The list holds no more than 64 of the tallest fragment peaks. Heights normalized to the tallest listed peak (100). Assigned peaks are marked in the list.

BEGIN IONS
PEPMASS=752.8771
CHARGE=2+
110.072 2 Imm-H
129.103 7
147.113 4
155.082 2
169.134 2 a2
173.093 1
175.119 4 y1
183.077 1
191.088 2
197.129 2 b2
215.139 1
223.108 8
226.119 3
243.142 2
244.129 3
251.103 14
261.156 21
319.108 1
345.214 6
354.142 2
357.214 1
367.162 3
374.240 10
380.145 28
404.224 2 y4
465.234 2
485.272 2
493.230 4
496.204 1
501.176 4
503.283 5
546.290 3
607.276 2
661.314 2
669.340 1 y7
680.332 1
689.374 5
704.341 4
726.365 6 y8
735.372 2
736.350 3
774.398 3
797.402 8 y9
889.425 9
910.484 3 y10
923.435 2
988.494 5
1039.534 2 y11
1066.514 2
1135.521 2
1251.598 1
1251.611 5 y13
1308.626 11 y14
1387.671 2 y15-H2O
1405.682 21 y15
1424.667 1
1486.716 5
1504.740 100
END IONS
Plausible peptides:
* VPGPDELAGGAHGTAR [0.99]
Molecular formula: C63H101N21O22
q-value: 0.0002
Protein: non-specific serine/threonine protein kinase (prkC5, A0ABY3Z691)
Residues: 362-377
Organism: Streptomyces rimosus

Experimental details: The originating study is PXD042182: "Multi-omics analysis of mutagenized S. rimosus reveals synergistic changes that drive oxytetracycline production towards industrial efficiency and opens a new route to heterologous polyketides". Organism(s): Streptomyces rimosus subsp. rimosus. Sample conditions: material: cells. Protein cleavage by trypsin. The instrument was Q Exactive HF. Processing: isotope clusters collapsed and converted to charge 1; other peaks left as measured.